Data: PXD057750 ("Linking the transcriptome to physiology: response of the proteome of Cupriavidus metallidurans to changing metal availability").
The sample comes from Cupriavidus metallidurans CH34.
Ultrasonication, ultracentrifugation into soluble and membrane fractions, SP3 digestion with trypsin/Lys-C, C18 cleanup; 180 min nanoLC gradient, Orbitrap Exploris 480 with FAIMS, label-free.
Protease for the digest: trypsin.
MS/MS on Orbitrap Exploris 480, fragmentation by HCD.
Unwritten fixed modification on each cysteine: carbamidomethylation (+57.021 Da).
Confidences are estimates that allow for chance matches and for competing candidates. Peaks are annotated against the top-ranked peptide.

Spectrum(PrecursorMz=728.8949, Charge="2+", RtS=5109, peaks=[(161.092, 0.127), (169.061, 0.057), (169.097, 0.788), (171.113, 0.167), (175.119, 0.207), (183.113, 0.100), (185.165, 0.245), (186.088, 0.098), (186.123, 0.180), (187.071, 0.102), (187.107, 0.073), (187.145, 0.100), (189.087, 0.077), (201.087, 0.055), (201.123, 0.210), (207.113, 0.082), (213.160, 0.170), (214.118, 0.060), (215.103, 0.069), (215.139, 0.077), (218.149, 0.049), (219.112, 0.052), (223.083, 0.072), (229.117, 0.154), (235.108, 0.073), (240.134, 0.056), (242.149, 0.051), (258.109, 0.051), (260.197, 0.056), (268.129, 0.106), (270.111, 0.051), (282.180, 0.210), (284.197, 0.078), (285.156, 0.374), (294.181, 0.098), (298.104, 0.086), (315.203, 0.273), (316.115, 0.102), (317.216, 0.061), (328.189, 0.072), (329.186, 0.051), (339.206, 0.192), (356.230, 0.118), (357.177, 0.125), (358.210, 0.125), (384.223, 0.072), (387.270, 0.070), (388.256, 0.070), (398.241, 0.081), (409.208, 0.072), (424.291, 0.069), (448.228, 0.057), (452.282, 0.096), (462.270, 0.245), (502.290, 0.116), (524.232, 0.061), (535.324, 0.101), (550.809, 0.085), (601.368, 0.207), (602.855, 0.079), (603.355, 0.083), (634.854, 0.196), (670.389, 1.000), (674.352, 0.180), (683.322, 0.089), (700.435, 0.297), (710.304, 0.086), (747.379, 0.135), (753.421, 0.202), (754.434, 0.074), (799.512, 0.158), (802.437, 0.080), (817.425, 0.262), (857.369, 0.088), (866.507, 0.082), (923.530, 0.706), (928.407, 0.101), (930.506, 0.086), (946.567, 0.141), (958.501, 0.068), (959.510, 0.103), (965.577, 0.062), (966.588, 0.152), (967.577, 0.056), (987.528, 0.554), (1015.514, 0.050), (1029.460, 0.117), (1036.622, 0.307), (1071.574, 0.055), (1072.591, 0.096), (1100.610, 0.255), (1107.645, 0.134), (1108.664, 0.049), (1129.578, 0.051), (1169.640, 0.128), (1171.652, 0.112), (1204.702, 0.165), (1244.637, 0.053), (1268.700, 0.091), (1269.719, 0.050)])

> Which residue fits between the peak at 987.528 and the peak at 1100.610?
The residue mass of leucine or isoleucine (L/I) is 113.084, which matches the gap of 113.082.

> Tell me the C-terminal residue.
Arginine, R.

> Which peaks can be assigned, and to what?
175.119 y1 +R, 387.270 y3 +VI, 670.389 y6 +PGE, 817.425 y7 +M(ox), 930.506 y8 +L, 987.528 y9 +G, 1100.610 y10 +L, 550.809 y10^2, 1171.652 y11 +A, 1268.700 y12 +P, 634.854 y12^2, 189.087 b2 +ST, 357.177 b4 +PA, 753.421 y7-CH4SO, 866.507 y8-CH4SO, 923.530 y9-CH4SO, 1107.645 y11-CH4SO, 1204.702 y12-CH4SO, 602.855 y12-CH4SO^2, 268.129 b3-H2O, 161.092 a2, 242.149 internal ALG, 282.180 internal PAL, 284.197 internal LGL, 452.282 internal PALGL, 603.355 y12-CH4SO^2 M+1

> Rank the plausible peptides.
* STPALGLM(ox)PGEVIR (confidence 0.99)
Likely interfering peptide: EGELTAFADDDFK/2 at m/z 729.32, with 187.071 b2, 294.181 y2, 316.115 b3, 409.208 y3, 524.232 y4, 857.369 y7, 928.407 y8